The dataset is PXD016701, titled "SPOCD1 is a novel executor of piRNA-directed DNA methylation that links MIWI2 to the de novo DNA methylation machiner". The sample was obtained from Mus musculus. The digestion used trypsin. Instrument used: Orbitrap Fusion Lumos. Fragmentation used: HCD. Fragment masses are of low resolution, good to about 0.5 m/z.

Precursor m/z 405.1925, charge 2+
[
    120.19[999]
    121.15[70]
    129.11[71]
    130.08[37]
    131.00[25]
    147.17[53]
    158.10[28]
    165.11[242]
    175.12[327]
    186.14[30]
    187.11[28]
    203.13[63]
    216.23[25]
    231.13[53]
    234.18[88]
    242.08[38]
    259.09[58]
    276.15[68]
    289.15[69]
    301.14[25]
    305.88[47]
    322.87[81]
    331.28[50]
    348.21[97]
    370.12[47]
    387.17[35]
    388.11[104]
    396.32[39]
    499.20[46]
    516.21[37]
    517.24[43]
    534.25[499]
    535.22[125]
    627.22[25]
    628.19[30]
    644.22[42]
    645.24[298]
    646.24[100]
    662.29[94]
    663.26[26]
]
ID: FQGENSK
Confidence: 98%
Next best: -
Modifications: none; Matched intensity: 40%; Backbone bonds with an ion: 5 of 6; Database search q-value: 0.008; Species: Mus musculus; Neutral mass: 808.370 Da; Stretches of unproven order: G3-E4
Fragment assignments:
- 147.17: y1 +K
- 234.18: y2 +S
- 348.21: y3 +N
- 534.25: y5 +GE
- 662.29: y6 +Q
- 276.15: b2 +FQ
- 663.26: b6
- 129.11: y1-H2O
- 216.23: y2-H2O
- 516.21: y5-H2O
- 517.24: y5-NH3
- 644.22: y6-H2O
- 322.87: y6-H2O²⁺
- 259.09: b2-NH3
- 645.24: b6-H2O
- 535.22: y5 isotope